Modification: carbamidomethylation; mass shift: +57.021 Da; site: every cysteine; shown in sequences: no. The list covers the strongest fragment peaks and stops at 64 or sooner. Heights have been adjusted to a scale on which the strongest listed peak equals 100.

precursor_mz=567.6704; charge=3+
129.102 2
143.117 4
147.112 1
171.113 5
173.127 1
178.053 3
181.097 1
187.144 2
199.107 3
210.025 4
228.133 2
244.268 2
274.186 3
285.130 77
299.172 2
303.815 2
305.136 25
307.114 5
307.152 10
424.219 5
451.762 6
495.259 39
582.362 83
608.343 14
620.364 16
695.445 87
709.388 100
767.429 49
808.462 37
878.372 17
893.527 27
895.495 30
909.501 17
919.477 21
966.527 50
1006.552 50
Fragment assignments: 147.112 y1 +K, 424.219 y3 +NY, 495.259 y4 +A, 608.343 y5 +I, 709.388 y6 +T, 808.462 y7 +V, 909.501 y8 +T, 1006.552 y9 +P, 582.362 b6, 695.445 b7 +L, 129.102 y1-H2O, 143.117 internal VA-CO, 171.113 internal VA, 181.097 internal PT-H2O, 199.107 internal PT, 299.172 internal IAN
Peptide candidates:
* KPVASVLPTVTIANYK (0.99)
Modified residues: none | Formula: C79H133N19O22 | Monoisotopic mass: 1699.9873 Da | Precursor mass error: +1.2 ppm | Intensity explained: 56% | Bonds covered: 9 of 15 | Neutral mass: 1699.989 Da

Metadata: Peptides were generated by digestion with trypsin. The measurements were made on Q Exactive.